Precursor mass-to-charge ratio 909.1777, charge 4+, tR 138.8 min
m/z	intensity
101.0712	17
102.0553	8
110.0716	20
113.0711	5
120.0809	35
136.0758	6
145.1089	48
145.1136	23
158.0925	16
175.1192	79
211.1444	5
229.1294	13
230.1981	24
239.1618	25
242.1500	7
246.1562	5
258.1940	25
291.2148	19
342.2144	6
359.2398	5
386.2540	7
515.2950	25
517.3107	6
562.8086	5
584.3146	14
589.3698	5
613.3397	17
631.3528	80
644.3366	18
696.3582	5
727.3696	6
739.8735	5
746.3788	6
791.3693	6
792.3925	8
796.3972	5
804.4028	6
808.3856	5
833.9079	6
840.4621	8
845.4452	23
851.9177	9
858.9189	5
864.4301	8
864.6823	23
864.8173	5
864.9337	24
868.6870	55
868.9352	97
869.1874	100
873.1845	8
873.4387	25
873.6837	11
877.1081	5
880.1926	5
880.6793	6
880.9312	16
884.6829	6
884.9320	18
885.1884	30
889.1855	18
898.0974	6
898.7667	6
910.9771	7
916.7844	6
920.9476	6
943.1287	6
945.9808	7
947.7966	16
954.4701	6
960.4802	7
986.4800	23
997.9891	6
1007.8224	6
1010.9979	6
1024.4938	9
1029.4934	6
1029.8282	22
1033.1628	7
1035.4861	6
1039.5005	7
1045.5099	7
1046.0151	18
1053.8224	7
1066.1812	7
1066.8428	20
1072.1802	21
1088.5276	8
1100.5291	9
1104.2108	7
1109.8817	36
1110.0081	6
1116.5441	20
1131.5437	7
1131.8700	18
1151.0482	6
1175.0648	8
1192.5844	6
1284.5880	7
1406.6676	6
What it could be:
* [iTRAQ4plex]-LQEEM[Oxidation]LQREEAES[Phospho]TLQSFRQDVDNASLAR | likely
* [iTRAQ4plex]-LQEEM[Oxidation]LQREEAEST[Phospho]LQSFRQDVDNASLAR | unlikely
* [iTRAQ4plex]-LQEEM[Oxidation]LQREEAESTLQS[Phospho]FRQDVDNASLAR | unlikely
Too few site-determining ions to place the modification firmly.
Measured neutral mass: 3632.682 Da
Peak assignments, taking the likeliest candidate: 101.0712 Imm-Q | 102.0553 Imm-E | 120.0809 Imm-F | 145.1089 whole tag | 158.0925 y1-NH3 | 175.1192 y1 | 229.1294 y2-NH3 | 230.1981 a1 | 246.1562 y2 | 258.1940 b1 | 342.2144 y3-NH3 | 359.2398 y3 | 386.2540 b2 | 515.2950 b3 | 517.3107 y5 | 613.3397 y6-H2O | 631.3528 y6 | 644.3366 b4 | 696.3582 y12²⁺ | 739.8735 y13²⁺ | 746.3788 y7 | 791.3693 b5 | 840.4621 b6-CH4SO | 845.4452 y8 | 884.6829 prec-H3PO4⁴⁺ | 884.9320 prec-H3PO4⁴⁺ 13C | 885.1884 prec-H3PO4⁴⁺ 13C2 | 910.9771 y16²⁺ | 960.4802 y9 | 1029.4934 b16-H3PO4²⁺ | 1045.5099 y19-H3PO4²⁺ | 1088.5276 y10

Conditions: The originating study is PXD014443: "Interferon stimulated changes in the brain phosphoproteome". Derived from Mus musculus. Conditions of this sample: material: primary astrocytes; extract: singly phosphorylated peptides; fraction: 2. The sample was digested using trypsin. Data were collected on Q Exactive.